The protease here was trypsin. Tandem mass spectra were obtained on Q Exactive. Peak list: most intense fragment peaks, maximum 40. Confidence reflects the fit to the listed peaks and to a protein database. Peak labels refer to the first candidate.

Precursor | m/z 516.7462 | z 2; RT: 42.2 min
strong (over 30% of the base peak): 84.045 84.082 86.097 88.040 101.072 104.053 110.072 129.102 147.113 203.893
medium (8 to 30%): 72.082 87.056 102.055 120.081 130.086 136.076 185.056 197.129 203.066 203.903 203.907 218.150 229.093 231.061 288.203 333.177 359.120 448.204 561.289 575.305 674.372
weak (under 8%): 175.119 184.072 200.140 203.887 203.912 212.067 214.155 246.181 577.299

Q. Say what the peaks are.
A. 84.045: imm(Q-NH3) | 84.082: imm(K-NH3) | 86.097: imm(L/I) | 88.040: a1 | 101.072: imm(Q) | 129.102: y1-H2O | 130.086: y1-NH3 | 147.113: y1 | 200.140: y2-H2O | 203.066: a2 | 218.150: y2 | 231.061: b2 | 333.177: y3 | 359.120: b3 | 448.204: y4 | 561.289: y5 | 674.372: y6

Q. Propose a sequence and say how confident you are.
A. {"DDQILDDAK": "99%"}

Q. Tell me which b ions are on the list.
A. b2 and b3.

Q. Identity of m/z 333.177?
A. m/z: 333.177 | Ion: y3 | Description: the last 3 residues (DAK), charge 1+

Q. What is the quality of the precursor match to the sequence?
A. The calculated m/z is 516.7458, so the error is +0.7 ppm.

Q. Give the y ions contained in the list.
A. y1, y2, y3, y4, y5 and y6.